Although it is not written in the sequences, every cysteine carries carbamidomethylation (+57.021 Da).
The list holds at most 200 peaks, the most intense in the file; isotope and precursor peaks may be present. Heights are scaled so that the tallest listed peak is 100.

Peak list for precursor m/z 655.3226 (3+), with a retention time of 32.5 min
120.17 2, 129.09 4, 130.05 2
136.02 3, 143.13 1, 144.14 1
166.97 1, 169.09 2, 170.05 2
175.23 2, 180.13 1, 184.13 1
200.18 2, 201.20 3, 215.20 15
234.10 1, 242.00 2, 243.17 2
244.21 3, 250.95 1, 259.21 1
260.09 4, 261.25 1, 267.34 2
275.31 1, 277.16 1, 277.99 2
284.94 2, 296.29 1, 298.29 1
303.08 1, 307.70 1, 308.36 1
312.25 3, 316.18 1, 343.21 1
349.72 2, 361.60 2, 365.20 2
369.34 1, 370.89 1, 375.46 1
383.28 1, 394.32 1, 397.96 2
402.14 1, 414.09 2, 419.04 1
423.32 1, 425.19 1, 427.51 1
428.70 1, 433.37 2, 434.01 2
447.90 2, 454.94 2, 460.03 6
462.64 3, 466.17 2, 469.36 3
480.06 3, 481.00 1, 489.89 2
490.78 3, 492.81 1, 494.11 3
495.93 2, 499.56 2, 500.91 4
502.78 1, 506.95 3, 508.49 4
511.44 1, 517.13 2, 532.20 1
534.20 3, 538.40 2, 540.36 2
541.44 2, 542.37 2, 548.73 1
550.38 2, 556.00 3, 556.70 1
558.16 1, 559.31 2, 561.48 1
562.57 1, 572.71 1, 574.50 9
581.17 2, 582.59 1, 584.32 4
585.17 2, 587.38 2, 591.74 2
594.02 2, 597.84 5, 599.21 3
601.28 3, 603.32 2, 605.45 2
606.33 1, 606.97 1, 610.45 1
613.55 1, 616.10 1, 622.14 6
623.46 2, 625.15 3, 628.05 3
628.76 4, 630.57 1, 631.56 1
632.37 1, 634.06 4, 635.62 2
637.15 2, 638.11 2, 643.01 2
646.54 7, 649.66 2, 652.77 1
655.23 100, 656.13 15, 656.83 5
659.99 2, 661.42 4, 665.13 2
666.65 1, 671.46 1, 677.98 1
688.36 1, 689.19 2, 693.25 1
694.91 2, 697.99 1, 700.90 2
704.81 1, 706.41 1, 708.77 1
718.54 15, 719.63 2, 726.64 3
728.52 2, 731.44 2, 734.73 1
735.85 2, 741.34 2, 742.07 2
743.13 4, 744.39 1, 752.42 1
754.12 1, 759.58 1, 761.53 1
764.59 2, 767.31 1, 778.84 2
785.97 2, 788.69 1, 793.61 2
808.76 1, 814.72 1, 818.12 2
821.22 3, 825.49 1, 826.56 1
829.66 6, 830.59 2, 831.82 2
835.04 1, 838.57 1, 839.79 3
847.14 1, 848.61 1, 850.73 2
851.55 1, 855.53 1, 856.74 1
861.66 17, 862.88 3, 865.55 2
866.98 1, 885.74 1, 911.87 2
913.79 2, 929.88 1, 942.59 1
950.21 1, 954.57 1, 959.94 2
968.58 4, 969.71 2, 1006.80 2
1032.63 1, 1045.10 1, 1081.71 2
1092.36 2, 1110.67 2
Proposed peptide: EISNDRTGIIM[Oxidation]GSGGPSTR, probability 0.99
Molecular formula: C78H134N26O31S | Calculated mass: 1962.9429 Da | Cleavages seen: 10 of 18 | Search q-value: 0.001 | Neutral mass: 1962.946 Da | Order not shown by the fragments: E1-I2, N4-D5, R6-I9, P16-T18
Assigned peaks: 175.23 = y1, 215.20 = a2, 433.37 = y9 2+, 460.03 = y4, 489.89 = y10 2+, 494.11 = b9 2+, 550.38 = b10 2+, 559.31 = b5, 574.50 = y6, 661.42 = y7, 718.54 = y8, 719.63 = y8 13C, 818.12 = y16 2+, 855.53 = b8-H2O, 861.66 = y17 2+, 865.55 = y9

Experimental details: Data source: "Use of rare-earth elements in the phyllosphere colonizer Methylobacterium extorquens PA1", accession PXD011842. Taxonomy: Methylorubrum extorquens PA1. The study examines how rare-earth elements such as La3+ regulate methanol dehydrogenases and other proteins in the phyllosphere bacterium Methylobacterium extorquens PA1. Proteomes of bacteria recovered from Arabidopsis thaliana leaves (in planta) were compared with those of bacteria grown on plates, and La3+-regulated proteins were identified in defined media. Experimental condition: strain: PA1; material: bacterial cells. The proteins had been digested by trypsin. Note that the data were acquired on Orbitrap Fusion with HCD fragmentation. Fragments were measured at unit resolution, so match them within 0.5 m/z.